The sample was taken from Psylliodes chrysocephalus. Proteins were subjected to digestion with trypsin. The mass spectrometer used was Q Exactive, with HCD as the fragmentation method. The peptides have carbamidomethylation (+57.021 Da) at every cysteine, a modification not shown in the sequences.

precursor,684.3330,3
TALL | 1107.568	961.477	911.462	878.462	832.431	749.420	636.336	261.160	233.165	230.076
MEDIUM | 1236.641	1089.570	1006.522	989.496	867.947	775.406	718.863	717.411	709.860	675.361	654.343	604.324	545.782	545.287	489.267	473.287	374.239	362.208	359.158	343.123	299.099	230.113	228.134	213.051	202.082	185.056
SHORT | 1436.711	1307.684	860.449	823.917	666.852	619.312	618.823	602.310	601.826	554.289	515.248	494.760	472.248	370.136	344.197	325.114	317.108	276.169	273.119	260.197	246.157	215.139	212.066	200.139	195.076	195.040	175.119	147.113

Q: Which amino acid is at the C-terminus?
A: Arginine, written R.

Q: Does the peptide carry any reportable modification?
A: No.

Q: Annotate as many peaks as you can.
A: 175.119 -> y(1), 246.157 -> y(2), 473.287 -> y(4), 604.324 -> y(5), 717.411 -> y(6), 832.431 -> y(7), 961.477 -> y(8), 1089.570 -> y(9), 545.287 -> y(9)(2+), 1236.641 -> y(10), 618.823 -> y(10)(2+), 1307.684 -> y(11), 654.343 -> y(11)(2+), 1436.711 -> y(12), 718.863 -> y(12)(2+), 775.406 -> y(13)(2+), 867.947 -> y(15)(2+), 911.462 -> y(16)(2+), 230.076 -> b(2), 317.108 -> b(3), 709.860 -> y(12)-H2O(2+), 823.917 -> y(14)-NH3(2+), 212.066 -> b(2)-H2O, 213.051 -> b(2)-NH3, 299.099 -> b(3)-H2O, 370.136 -> b(4)-H2O, 202.082 -> a(2), 200.139 -> NL-CO internal, 228.134 -> NL internal, 273.119 -> NSA internal, 276.169 -> FK internal

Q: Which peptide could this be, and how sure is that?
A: DNSANLEAFKEDLMNIAR - 99%
Probably co-isolated: FLTQEIFDNLK, 2+, precursor 684.36. Ions: 147.113 -> y(1), 260.197 -> y(2), 261.160 -> b(2), 362.208 -> b(3), 374.239 -> y(3), 489.267 -> y(4), 619.312 -> b(5), 636.336 -> y(5), 749.420 -> y(6), 878.462 -> y(7), 1006.522 -> y(8), 1107.568 -> y(9)